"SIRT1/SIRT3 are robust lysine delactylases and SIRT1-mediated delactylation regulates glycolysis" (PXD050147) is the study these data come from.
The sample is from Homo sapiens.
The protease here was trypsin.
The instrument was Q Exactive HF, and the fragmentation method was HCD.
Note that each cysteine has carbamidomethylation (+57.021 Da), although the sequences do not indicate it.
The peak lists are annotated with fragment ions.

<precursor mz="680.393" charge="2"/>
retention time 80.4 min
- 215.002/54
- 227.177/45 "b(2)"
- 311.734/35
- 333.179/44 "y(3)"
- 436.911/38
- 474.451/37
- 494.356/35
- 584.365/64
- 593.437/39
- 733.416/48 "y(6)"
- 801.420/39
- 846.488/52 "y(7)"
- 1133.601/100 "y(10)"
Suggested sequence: ILDTALSK[Lactyl]IGEK
Probability correct: 40%
Competing matches: something else (60%)
Observed mass: 1358.771 Da